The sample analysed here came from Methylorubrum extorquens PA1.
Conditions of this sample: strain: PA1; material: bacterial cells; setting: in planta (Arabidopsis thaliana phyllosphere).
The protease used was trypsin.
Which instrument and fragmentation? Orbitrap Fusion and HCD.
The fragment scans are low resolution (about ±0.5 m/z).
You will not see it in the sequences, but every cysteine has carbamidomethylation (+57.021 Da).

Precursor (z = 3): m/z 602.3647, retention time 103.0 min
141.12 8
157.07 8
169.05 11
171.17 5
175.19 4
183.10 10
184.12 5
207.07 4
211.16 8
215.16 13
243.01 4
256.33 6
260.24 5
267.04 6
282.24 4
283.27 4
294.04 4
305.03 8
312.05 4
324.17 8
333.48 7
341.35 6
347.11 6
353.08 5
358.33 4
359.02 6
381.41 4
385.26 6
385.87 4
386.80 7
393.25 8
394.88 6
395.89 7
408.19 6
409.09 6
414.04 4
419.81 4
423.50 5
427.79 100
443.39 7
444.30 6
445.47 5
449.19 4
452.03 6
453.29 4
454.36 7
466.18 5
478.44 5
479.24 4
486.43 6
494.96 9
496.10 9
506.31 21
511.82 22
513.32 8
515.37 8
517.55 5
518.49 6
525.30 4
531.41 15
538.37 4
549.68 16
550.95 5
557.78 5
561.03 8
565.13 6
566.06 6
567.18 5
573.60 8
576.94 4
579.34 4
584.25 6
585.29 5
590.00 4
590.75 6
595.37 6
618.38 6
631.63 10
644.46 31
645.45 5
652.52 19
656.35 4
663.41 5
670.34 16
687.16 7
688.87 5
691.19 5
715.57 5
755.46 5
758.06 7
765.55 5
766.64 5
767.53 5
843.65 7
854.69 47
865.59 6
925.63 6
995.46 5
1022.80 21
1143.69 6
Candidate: ELSPSVGIPAPILSIALK [99%]
PTMs: none
Molecular formula: C84H145N19O24
Precursor mass error: +0.7 ppm
Intensity explained: 38%
Cleavages seen: 7 of 17
Observed mass: 1804.072 Da
Assigned peaks: y8(2+) (427.79); y8 (854.69); y6 (644.46); y10(2+) (511.82); y10 (1022.80); b7-18 (652.52); b7 (670.34); y5 (531.41); a2 (215.16); b5-18 (496.10); y5-18 (513.32); y9 (925.63); y6 isotope (645.45); y2 (260.24)